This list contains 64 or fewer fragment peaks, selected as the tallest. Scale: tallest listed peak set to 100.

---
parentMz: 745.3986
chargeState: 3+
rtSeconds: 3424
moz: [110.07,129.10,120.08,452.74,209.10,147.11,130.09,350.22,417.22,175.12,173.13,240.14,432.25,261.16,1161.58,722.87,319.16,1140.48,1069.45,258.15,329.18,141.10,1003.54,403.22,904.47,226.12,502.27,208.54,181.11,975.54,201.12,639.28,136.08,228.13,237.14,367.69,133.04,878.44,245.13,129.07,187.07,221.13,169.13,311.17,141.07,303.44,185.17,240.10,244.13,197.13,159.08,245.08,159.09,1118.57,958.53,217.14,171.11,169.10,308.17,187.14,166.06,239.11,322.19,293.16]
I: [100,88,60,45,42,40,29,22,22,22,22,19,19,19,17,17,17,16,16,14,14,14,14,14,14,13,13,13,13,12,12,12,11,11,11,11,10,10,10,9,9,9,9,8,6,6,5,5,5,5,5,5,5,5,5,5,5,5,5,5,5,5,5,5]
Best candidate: TNHRPQVAVIC(cam)GSGLGNLVNK - strong
Modified residues: carbamidomethylation on C11 | Calculated monoisotopic mass: 2233.1750 Da | Precursor mass error: -0.4 ppm | Intensity explained: 45% | Bonds covered: 8 of 20 | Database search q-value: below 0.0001 | Organism: Felis catus | Neutral mass: 2233.174 Da
Marked peaks: y1 at 147.11; y2 at 261.16; y10 at 958.53; y11 at 1118.57; b6^2+ at 367.69; b7^2+ at 417.22; b8 at 904.47; b8^2+ at 452.74; b9 at 1003.54; b9^2+ at 502.27; y1-18 at 129.10; y1-17 at 130.09; y2-17 at 244.13; internal-GLG at 228.13; internal-SGL-18 at 240.14; internal-SGL at 258.15; imm H at 110.07; imm C(cam) at 133.04

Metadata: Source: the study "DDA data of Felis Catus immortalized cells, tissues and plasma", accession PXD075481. Derived from Felis catus. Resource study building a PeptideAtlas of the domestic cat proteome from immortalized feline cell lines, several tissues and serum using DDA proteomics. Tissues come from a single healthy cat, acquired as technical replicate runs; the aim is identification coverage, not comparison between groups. The digestion used trypsin. Tandem mass spectra were obtained on Q Exactive HF by means of HCD fragmentation.